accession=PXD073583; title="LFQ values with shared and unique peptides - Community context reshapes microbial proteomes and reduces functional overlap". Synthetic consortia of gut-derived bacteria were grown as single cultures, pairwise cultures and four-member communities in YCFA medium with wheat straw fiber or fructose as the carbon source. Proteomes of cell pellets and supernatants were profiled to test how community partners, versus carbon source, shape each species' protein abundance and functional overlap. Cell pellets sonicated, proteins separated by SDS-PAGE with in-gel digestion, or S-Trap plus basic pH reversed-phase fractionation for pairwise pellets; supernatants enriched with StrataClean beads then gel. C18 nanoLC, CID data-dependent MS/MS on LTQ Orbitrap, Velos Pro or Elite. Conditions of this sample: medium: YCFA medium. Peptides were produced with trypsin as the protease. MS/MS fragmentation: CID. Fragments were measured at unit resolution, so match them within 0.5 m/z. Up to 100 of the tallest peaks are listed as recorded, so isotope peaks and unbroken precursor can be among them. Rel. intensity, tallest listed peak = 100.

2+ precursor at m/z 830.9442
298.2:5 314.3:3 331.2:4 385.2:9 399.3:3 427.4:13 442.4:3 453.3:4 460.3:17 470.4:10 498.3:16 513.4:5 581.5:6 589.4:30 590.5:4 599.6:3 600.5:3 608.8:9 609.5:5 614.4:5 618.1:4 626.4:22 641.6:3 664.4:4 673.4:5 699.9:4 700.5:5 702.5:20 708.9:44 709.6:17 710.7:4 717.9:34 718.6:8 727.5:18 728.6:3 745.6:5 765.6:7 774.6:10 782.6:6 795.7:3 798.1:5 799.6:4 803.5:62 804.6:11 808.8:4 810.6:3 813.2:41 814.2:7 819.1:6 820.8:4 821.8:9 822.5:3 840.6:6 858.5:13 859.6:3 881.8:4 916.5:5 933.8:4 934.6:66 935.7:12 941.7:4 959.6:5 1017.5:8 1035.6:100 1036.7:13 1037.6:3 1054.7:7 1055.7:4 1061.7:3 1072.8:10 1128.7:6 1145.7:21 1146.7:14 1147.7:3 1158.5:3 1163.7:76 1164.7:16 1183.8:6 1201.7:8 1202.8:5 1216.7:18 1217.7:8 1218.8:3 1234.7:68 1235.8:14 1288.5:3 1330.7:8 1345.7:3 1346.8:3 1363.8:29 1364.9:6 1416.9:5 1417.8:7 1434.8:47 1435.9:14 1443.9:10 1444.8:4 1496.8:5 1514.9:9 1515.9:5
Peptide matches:
  IIAEAQTMTLEELAK 0.99
Modifications: none
Calculated mass: 1659.8753 Da
Intensity explained: 77%
Bonds covered: 14 of 14
Protein match: ABC-type glycerol-3-phosphate transport system, substrate-binding protein (SAMN02745229_03482, A0A1M6DAI9)
Species: Butyrivibrio fibrisolvens
Precursor neutral mass: 1659.874 Da
Order taken from the database: none
Peaks accounted for: 314.3 y3-NH3, 331.2 y3, 399.3 a4, 427.4 b4, 442.4 y4-H2O, 460.3 y4, 470.4 a5, 498.3 b5, 589.4 y5, 590.5 y5 isotope, 609.5 b6-NH3, 626.4 b6, 702.5 y6, 708.9 y13-H2O^2, 717.9 y13^2, 727.5 b7, 728.6 b7 isotope, 774.6 y14^2, 803.5 y7, 804.6 y7 isotope, 821.8 prec-H2O^2, 840.6 b8-H2O, 858.5 b8, 859.6 b8 isotope, 916.5 y8-H2O, 934.6 y8, 935.7 y8 isotope, 959.6 b9, 1035.6 y9, 1036.7 y9 isotope, 1054.7 b10-H2O, 1072.8 b10, 1145.7 y10-H2O, 1163.7 y10, 1164.7 y10 isotope, 1201.7 b11, 1202.8 b11 isotope, 1216.7 y11-H2O, 1234.7 y11, 1235.8 y11 isotope, 1330.7 b12, 1345.7 y12-H2O, 1363.8 y12, 1364.9 y12 isotope, 1417.8 y13-NH3, 1434.8 y13, 1435.9 y13 isotope, 1443.9 b13, 1444.8 b13 isotope, 1496.8 b14-H2O, 1514.9 b14, 1515.9 b14 isotope